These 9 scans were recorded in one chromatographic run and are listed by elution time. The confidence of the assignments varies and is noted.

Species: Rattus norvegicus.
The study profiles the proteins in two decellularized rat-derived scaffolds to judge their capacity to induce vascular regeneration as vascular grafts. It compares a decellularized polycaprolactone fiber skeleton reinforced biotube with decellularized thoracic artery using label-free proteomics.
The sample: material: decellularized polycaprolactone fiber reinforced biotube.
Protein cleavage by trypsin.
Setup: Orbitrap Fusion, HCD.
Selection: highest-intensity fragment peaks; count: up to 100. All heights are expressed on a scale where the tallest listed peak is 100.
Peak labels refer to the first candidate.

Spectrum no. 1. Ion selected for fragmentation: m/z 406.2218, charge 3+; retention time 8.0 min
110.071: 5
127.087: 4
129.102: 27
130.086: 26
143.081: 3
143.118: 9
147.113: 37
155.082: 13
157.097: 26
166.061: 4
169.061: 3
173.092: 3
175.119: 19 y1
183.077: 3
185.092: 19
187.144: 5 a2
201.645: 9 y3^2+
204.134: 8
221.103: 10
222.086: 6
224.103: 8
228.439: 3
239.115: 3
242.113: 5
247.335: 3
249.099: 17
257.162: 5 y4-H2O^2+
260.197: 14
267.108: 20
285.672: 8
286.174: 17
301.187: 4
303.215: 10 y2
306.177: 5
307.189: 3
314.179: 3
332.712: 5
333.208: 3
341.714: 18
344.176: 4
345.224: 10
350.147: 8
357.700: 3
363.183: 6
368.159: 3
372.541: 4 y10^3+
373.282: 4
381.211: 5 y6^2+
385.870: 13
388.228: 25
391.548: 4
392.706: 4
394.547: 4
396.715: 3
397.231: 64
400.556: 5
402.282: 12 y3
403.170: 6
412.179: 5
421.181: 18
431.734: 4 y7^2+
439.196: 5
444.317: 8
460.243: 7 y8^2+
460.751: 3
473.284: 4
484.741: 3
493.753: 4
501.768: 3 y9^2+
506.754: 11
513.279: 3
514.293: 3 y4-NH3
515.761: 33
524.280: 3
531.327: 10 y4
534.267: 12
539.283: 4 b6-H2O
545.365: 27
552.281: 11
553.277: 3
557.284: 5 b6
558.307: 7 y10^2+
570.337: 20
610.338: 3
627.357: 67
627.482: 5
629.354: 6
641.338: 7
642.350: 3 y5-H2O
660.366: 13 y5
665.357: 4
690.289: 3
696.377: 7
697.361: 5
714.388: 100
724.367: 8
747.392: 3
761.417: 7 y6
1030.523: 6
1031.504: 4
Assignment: TLT(-18.01)GTTEEVKR, probability 40%

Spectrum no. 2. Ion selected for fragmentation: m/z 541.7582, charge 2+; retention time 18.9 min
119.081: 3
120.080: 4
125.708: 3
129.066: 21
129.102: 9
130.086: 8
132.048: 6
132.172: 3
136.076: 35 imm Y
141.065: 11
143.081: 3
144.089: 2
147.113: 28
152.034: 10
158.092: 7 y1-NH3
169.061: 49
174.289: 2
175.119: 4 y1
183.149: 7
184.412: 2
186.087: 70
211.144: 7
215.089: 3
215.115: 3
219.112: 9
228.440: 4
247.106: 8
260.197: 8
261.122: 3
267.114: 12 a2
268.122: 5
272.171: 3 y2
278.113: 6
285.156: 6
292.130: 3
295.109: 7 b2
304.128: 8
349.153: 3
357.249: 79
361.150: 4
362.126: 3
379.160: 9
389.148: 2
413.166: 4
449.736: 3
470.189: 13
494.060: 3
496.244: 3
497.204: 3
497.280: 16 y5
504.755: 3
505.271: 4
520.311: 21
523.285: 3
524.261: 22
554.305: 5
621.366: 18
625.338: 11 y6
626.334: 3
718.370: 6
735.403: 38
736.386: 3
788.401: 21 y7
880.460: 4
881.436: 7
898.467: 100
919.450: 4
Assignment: YMYQGPAPR, probability 85%

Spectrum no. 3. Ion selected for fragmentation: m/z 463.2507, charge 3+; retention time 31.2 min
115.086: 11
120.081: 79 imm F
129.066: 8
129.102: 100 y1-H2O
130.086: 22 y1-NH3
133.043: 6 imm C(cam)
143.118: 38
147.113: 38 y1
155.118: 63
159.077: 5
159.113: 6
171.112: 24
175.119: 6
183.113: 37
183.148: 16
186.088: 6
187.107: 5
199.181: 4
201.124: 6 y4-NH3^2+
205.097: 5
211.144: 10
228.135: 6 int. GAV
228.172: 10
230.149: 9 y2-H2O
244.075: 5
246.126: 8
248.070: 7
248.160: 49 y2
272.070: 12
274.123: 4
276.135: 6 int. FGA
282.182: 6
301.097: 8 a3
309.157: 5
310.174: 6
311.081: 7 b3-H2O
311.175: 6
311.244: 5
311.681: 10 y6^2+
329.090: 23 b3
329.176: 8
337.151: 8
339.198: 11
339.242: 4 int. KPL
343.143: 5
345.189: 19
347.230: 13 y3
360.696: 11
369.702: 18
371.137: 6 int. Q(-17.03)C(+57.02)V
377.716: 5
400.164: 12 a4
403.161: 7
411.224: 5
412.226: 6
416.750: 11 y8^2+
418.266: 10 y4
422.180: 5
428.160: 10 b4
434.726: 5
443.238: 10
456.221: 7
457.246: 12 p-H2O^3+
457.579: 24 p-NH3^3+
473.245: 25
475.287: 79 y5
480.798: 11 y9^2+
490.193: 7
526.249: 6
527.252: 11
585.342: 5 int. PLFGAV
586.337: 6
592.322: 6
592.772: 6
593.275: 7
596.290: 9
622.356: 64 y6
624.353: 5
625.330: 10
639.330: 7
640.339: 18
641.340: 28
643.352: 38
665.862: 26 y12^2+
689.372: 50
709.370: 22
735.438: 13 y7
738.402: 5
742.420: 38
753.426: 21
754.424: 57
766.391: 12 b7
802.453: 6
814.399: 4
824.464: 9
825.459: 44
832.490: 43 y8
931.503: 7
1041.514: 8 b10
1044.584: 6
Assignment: GQ(-17.03)C(+57.02)VKPLFGAVTK, probability 70%

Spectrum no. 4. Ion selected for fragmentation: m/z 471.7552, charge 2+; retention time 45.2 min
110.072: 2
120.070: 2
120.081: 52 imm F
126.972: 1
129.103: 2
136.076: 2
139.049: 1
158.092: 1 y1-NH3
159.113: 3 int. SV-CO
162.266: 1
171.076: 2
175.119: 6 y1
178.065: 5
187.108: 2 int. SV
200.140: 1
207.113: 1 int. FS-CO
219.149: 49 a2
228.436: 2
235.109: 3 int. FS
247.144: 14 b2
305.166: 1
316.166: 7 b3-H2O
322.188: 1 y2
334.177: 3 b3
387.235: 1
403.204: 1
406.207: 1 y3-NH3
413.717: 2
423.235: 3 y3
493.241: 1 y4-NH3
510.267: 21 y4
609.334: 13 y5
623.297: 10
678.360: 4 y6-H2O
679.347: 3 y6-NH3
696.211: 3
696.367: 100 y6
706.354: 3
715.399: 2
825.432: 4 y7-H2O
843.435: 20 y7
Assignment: VFSVSTFR, probability 99%

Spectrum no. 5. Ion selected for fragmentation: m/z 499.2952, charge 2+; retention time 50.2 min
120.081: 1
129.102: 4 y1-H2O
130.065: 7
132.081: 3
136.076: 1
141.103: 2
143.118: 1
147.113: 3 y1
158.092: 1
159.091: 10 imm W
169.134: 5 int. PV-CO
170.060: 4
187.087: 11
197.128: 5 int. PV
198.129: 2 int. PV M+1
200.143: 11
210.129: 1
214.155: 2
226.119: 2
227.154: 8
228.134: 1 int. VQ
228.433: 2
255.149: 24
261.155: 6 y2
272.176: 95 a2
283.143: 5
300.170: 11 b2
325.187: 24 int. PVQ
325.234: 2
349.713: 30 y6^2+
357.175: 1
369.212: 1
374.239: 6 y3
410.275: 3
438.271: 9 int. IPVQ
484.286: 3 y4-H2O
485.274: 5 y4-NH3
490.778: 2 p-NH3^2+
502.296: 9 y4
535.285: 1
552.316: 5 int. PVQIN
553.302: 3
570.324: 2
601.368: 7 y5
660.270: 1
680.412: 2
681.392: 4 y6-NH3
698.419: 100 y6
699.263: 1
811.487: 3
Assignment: WIPVQINK, probability 99%

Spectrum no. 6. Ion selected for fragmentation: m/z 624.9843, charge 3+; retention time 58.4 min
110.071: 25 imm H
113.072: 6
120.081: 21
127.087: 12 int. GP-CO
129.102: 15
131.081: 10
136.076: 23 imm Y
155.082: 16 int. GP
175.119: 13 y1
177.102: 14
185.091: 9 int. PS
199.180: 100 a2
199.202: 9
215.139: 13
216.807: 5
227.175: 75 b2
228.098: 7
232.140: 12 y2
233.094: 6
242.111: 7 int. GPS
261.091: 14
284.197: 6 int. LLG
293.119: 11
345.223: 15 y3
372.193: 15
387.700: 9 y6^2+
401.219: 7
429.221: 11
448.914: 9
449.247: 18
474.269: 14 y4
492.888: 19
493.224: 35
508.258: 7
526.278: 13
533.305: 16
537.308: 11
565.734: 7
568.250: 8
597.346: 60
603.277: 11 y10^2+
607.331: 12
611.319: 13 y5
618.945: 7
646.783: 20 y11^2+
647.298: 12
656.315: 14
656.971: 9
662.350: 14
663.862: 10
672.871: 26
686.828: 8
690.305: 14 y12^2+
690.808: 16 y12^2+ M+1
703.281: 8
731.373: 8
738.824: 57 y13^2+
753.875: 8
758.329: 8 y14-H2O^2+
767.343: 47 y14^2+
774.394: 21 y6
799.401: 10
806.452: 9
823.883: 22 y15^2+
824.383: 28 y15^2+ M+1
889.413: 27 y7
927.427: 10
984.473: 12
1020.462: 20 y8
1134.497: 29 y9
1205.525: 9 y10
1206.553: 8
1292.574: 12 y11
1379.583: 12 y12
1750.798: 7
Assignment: LLLGPSSANMDYHEIGR, probability 90%

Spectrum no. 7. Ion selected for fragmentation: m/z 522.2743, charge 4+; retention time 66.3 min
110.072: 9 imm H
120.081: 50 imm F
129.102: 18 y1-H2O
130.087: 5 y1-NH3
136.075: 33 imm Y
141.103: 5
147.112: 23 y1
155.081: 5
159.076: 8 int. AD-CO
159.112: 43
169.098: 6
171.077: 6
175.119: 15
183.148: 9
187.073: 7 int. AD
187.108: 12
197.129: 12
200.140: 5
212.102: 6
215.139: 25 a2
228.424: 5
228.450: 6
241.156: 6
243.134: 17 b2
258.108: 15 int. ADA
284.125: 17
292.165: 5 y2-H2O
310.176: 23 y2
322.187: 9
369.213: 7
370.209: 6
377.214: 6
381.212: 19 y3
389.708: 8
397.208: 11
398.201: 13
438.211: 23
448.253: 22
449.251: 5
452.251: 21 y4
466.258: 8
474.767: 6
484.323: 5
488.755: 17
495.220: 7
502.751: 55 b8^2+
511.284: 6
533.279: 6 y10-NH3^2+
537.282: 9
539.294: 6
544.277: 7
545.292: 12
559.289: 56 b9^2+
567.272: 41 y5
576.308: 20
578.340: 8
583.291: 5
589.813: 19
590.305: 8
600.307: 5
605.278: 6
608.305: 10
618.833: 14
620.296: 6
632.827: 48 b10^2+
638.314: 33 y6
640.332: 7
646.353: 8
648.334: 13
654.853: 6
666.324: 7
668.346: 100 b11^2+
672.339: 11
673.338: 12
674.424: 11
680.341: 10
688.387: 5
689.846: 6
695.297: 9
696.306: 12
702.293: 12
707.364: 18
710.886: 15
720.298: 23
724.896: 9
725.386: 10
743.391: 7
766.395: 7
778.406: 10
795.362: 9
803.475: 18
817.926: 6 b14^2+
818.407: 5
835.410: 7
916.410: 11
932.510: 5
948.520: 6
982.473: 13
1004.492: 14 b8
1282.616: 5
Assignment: ELYE(-18.01)RPPHLFAIADAAYK, probability 80%

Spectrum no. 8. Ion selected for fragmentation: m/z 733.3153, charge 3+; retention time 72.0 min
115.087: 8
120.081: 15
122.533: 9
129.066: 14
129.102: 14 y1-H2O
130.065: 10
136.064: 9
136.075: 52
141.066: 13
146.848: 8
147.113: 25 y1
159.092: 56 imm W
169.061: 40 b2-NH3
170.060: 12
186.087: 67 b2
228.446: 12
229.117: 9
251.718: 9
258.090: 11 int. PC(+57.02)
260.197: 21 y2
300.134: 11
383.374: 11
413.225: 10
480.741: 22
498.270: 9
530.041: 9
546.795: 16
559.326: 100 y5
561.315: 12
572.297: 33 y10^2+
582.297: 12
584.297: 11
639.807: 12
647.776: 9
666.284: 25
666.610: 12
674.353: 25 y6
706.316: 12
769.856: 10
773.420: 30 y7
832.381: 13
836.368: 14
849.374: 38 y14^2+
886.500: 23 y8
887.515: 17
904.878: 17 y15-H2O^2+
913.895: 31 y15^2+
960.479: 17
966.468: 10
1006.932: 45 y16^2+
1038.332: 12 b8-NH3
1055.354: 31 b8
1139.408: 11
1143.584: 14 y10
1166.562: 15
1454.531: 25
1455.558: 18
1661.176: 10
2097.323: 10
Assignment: GQWEC(+57.02)DQEPC(+57.02)LVDPAMIK with a sodium ion in place of a proton (+21.982 Da); the site is not settled, probability 90%

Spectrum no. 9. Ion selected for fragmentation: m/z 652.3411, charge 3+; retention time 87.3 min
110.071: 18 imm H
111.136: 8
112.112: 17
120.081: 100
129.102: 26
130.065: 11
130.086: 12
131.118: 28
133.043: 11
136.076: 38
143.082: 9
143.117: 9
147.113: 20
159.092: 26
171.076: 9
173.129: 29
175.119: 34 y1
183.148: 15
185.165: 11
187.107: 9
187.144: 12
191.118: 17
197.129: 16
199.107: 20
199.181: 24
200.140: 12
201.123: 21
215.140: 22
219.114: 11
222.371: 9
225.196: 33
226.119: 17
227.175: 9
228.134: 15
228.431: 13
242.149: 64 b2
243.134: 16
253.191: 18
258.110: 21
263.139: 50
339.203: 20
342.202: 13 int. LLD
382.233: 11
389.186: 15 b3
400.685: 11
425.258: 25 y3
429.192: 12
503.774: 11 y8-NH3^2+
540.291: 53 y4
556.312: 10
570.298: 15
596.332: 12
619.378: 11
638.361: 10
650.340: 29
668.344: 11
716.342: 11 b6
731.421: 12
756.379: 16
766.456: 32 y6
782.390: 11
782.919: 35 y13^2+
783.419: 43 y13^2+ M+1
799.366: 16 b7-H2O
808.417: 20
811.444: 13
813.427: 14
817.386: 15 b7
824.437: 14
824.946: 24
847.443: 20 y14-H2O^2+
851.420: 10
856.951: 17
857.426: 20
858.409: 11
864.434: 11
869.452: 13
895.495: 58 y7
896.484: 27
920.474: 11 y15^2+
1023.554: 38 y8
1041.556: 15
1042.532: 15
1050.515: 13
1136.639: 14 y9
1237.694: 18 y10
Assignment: IQM(+15.99)PTETLQELLDLHR selected as M+2, probability 99%